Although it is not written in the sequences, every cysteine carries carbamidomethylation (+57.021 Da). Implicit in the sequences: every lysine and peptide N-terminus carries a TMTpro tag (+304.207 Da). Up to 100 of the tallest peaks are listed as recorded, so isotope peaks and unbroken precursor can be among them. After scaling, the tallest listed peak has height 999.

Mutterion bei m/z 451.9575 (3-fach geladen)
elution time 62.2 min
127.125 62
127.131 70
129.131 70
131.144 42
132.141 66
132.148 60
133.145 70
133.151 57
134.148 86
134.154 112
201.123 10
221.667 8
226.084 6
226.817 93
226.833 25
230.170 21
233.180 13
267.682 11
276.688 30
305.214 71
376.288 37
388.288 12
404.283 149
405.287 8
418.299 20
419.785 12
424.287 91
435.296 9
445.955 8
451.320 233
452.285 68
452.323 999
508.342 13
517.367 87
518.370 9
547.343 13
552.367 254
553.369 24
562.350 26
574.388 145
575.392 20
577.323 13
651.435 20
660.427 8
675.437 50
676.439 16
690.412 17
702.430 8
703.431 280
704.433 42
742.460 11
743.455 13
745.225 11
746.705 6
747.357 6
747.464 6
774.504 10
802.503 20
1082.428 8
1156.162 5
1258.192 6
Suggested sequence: VLGEVTK - high, 90%
Calculated monoisotopic mass: 1352.8524 Da; Error: -1.3 ppm; Backbone bonds with an ion: 5 of 6; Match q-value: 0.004; Neutral mass: 1352.851 Da; Residues whose order the peaks leave open: T6-K7
Ion assignments: 127.125 (tag reporter) | 127.131 (tag reporter) | 129.131 (tag reporter) | 131.144 (tag reporter) | 132.141 (tag reporter) | 132.148 (tag reporter) | 133.145 (tag reporter) | 133.151 (tag reporter) | 134.148 (tag reporter) | 134.154 (tag reporter) | 201.123 (VT internal) | 267.682 (y2-H2O++) | 276.688 (y2++) | 305.214 (intact tag) | 376.288 (a1) | 404.283 (b1) | 405.287 (b1 iso1) | 445.955 (p-H2O+++) | 517.367 (b2) | 518.370 (b2 iso1) | 552.367 (y2) | 553.369 (y2 iso1) | 574.388 (b3) | 575.392 (b3 iso1) | 651.435 (y3) | 675.437 (a4) | 676.439 (a4 iso1) | 703.431 (b4) | 704.433 (b4 iso1) | 774.504 (a5) | 802.503 (b5)

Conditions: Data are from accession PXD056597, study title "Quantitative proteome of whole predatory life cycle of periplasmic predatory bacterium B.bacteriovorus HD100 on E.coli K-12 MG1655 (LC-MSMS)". Taxon: Bdellovibrio bacteriovorus HD100. The protease here was trypsin. Instrument: Orbitrap Fusion Lumos.